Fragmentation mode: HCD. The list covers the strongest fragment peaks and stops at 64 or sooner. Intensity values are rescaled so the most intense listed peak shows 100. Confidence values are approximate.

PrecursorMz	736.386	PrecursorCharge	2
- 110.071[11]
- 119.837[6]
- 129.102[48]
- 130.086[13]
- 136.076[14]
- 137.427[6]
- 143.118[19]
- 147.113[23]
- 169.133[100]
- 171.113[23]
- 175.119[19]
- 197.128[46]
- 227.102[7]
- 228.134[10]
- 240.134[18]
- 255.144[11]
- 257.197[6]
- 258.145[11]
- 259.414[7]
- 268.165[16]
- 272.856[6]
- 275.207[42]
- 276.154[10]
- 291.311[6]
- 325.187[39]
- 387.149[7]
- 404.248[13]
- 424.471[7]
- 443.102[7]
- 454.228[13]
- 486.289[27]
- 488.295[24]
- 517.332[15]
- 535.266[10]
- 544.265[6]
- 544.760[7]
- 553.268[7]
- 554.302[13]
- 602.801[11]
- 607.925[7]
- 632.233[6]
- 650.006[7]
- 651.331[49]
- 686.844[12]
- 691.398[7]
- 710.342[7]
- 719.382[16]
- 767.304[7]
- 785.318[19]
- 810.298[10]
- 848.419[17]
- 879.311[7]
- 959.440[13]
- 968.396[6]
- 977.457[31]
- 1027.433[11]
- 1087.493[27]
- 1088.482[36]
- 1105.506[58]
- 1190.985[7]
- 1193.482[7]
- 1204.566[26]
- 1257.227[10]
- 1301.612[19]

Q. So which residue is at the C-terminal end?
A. Lysine [K].

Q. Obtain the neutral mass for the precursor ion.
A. The value is 1470.757 Da, the product of (m/z − 1.00728) and 2.

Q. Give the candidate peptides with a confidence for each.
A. VAPVQEESDLEKK, 99%

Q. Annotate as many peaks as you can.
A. y1 = 147.113 | y2 = 275.207 | y3 = 404.248 | y4 = 517.332 | y6 = 719.382 | y7 = 848.419 | y8 = 977.457 | y9^2+ = 553.268 | y10^2+ = 602.801 | y11^2+ = 651.331 | y12^2+ = 686.844 | b2 = 171.113 | b3 = 268.165 | y1-H2O = 129.102 | y1-NH3 = 130.086 | y2-H2O = 257.197 | y9-H2O^2+ = 544.265 | y9-NH3^2+ = 544.760 | a2 = 143.118 | int(PVQ) = 325.187 | int(QEE) = 387.149 | int(PVQE) = 454.228

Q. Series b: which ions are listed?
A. b2 and b3.

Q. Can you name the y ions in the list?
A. y1, y2, y3, y4, y6, y7, y8, y9, y10, y11 and y12.

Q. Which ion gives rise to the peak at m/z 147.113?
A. For m/z 147.113, the assignment is y1: the last residue (K), charge 1+.